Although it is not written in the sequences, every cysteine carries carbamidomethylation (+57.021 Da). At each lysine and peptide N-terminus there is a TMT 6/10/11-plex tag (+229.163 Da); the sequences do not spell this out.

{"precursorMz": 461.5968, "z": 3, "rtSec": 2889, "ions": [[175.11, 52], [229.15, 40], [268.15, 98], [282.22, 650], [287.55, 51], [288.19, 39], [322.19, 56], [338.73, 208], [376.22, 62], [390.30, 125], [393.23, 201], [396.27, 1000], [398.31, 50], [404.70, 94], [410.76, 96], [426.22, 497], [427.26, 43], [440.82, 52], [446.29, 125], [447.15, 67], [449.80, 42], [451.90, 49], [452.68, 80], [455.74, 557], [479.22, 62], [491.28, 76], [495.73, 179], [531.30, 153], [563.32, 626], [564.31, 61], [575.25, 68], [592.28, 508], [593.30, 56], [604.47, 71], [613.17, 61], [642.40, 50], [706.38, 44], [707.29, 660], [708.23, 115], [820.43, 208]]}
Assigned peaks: y1+ 175.11 | b3++ 282.22 | y2+ 322.19 | b4++ 338.73 | y3-NH3+ 376.22 | y3+ 393.23 | b5++ 396.27 | a2+ 398.31 | y7++ 410.76 | b2+ 426.22 | b2+ isotope 427.26 | y4-H2O+ 446.29 | prec-H2O+++ 455.74 | y8++ 479.22 | b7++ 495.73 | b8++ 531.30 | b3+ 563.32 | b3+ isotope 564.31 | y5-NH3+ 575.25 | y5+ 592.28 | y5+ isotope 593.30 | y6+ 707.29 | y6+ isotope 708.23 | y7+ 820.43
Best candidate: PVHLDQAAFR (confidence 0.99)
Mods: only the fixed ones | Molecular formula: C60[13C]4H100N17[15N]O16 | Monoisotopic mass: 1381.7669 Da | Bond coverage: 7 of 9 | From protein: 5'-3' exoribonuclease 2 (XRN2, Q9H0D6) | Residues: 807-816 | Organism: Homo sapiens | Precursor neutral mass: 1381.769 Da

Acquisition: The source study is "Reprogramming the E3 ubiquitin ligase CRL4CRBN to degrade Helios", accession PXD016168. Species of origin: Homo sapiens. The sample: run type: fraction series; strain: Jurkat; material: cells; health: T-cell acute lymphoblastic leukemia cell line; time: 4 hours; tmt channels: vehicle (DMSO) x3, ALV1 1 µM, ALV2 1 µM; fraction: 5. The peptides come from proteins digested with trypsin. Instrument = Orbitrap Fusion Lumos; fragmentation = CID. Fragment m/z values are accurate only to about 0.5.